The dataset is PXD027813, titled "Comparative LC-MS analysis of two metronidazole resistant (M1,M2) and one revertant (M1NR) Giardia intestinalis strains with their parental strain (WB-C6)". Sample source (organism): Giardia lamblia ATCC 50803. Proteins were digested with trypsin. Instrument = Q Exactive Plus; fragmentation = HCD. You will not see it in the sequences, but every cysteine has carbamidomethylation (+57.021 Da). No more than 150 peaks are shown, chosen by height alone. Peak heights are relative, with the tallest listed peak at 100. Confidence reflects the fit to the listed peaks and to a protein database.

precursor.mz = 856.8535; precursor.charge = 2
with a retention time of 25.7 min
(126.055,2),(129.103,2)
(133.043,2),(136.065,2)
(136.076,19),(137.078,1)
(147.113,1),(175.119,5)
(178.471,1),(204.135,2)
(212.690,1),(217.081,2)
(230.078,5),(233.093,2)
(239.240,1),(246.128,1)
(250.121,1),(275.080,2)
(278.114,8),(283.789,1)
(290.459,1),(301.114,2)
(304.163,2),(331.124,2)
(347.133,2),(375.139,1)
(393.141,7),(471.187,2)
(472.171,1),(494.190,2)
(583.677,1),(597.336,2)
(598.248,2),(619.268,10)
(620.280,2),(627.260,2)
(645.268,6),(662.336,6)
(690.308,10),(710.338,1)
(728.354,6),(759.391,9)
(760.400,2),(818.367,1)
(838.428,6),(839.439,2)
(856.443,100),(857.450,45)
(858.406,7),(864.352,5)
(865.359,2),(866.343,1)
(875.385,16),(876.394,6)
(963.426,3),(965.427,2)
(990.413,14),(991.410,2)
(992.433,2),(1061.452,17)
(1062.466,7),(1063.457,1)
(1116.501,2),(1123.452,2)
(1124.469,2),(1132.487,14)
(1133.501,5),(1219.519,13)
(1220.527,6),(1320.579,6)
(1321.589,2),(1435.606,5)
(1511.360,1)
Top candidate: YNDTSAADGQAGEEER, 99%
Chemical formula: C67H101N21O32
Precursor mass error: +0.2 ppm
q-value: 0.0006
Protein match: Coiled-coil protein (GL50803_0015591, A0A644F565)
Organism: Giardia intestinalis
Ion assignments:
| m/z | ion |
|---|---|
| 136.076 | Imm-Y |
| 137.078 | Imm-Y isotope |
| 175.119 | y1 |
| 217.081 | int DT |
| 230.078 | int ND |
| 250.121 | a2 |
| 278.114 | b2 |
| 301.114 | int DGQ |
| 304.163 | y2 |
| 331.124 | int NDT |
| 393.141 | b3 |
| 494.190 | b4 |
| 619.268 | y5 |
| 690.308 | y6 |
| 818.367 | y7 |
| 875.385 | y8 |
| 876.394 | y8 isotope |
| 990.413 | y9 |
| 991.410 | y9 isotope |
| 1061.452 | y10 |
| 1132.487 | y11 |
| 1219.519 | y12 |
| 1220.527 | y12 isotope |
| 1320.579 | y13 |
| 1321.589 | y13 isotope |
| 1435.606 | y14 |